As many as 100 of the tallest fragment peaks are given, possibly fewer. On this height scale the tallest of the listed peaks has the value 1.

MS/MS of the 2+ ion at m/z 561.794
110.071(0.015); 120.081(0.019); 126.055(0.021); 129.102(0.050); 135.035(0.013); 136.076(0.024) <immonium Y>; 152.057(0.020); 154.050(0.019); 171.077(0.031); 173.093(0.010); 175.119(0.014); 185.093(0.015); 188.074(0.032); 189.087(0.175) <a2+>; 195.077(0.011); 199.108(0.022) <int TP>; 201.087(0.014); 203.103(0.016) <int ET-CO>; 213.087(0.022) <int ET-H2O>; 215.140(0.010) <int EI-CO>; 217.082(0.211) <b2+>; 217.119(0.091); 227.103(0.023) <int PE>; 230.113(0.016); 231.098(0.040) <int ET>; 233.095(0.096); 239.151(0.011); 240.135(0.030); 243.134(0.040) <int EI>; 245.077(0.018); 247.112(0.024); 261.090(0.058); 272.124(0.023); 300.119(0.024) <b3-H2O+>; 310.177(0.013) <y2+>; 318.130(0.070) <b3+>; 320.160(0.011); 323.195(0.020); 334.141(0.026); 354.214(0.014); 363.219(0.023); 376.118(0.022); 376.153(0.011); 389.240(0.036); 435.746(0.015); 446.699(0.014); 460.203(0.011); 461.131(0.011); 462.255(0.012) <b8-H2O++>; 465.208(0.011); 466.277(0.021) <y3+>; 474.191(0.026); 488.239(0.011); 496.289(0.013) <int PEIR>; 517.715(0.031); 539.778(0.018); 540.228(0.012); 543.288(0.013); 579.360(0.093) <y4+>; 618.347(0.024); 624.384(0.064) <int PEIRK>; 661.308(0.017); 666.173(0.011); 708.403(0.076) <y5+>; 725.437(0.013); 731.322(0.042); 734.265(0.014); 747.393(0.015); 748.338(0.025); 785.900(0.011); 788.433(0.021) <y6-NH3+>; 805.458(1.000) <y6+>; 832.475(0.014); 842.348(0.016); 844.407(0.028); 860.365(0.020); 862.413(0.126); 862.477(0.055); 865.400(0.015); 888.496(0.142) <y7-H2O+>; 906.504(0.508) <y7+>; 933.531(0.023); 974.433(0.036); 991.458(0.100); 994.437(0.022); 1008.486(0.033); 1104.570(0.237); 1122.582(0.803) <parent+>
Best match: SETPEIRKY - confident, 99%
PTMs: none
Calculated monoisotopic mass: 1121.5717 Da
Bonds covered: 6 of 8
Protein: Misshapen-like kinase 1 (MINK1, Q8N4C8)
Observed mass: 1121.573 Da

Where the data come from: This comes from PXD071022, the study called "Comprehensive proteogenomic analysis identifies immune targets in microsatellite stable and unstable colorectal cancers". The sample was obtained from Homo sapiens. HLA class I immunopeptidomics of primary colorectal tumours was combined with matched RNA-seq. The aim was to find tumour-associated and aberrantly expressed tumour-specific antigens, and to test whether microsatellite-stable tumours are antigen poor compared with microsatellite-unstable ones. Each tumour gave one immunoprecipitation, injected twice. The sample: material: primary tumor tissue (colon); clinical group: colorectal adenocarcinoma; extract: HLA class I peptides (W6/32 immunoprecipitation). Take into account that no protease digestion was applied to these peptides. The instrument used was Orbitrap Ascend.